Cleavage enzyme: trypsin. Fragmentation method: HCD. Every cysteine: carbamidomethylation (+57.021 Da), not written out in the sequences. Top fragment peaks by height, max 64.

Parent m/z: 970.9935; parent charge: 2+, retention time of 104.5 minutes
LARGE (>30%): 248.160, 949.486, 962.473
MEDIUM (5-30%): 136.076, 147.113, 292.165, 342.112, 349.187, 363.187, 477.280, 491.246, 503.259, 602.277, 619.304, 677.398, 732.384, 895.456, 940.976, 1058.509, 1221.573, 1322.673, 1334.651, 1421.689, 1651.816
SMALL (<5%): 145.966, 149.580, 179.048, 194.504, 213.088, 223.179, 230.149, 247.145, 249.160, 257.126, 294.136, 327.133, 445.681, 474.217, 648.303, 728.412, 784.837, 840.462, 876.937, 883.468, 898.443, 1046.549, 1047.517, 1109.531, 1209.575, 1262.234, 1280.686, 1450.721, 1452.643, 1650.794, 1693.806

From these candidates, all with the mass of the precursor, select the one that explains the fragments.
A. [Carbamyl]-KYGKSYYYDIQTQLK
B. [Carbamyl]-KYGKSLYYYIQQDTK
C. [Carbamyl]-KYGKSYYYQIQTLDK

Answer: B ([Carbamyl]-KYGKSLYYYIQQDTK). In terms of matched b and y ions, the counts are 3 for A, 17 for B and 3 for C.

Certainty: probable, 95%
Alternative assignments: KYGK[Carbamyl]SLYYYIQQDTK, unlikely, 5%
Peak identities (first sequence): imm(Y) = 136.076; y1 = 147.113; y2-H2O = 230.149; y2 = 248.160; internal QQ = 257.126; internal YY = 327.133; internal YGK = 349.187; y3 = 363.187; y4-NH3 = 474.217; y4 = 491.246; b4-NH3 = 503.259; y5-NH3 = 602.277; y5 = 619.304; y6 = 732.384; y14-NH3++ = 876.937; b7 = 883.468; y7 = 895.456; prec-NH3++ = 962.473; b8 = 1046.549; y8 = 1058.509; b9 = 1209.575; y9 = 1221.573; b10 = 1322.673; y10 = 1334.651; y11 = 1421.689; b11 = 1450.721; b13 = 1693.806